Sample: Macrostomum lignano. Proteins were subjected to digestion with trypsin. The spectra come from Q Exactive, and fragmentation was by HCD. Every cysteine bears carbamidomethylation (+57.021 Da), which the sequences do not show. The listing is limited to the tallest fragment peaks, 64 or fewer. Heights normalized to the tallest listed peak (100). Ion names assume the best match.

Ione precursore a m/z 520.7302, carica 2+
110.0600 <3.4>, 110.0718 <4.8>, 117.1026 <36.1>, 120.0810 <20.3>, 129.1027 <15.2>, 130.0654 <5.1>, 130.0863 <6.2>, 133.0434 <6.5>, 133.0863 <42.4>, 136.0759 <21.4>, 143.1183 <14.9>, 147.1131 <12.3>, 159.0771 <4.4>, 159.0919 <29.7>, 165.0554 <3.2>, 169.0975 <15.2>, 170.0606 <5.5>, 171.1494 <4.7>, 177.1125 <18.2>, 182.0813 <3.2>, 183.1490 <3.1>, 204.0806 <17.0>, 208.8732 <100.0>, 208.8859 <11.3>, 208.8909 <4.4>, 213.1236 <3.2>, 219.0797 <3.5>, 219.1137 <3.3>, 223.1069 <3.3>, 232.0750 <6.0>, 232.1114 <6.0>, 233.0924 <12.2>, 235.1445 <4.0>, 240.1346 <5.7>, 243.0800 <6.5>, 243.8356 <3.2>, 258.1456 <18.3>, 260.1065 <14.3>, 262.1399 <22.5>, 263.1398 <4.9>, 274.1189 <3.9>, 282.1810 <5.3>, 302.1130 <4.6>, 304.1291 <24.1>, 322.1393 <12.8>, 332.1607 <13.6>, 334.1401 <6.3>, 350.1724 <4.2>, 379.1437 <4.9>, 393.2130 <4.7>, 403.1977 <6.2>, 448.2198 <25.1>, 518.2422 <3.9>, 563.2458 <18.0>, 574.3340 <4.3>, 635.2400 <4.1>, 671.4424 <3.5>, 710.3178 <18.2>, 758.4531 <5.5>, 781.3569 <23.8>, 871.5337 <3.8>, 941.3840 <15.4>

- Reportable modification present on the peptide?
  None to report.

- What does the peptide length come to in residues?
  Length: 8 residues.

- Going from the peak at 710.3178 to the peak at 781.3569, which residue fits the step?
  Taking the difference yields 71.0391, in agreement with alanine (A), residue mass 71.0371.

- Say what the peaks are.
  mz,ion
147.1131,y1 +K
262.1399,y2 +D
448.2198,y3 +W
563.2458,y4 +D
710.3178,y5 +F
781.3569,y6 +A
941.3840,y7 +C
260.1065,b2 +VC
129.1027,y1-H2O
130.0863,y1-NH3
232.1114,a2
334.1401,int(AFD)
379.1437,int(CAF)
120.0810,Imm-F
133.0434,Imm-C(cam)
159.0919,Imm-W

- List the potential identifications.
  VCAFDWDK, probability 0.99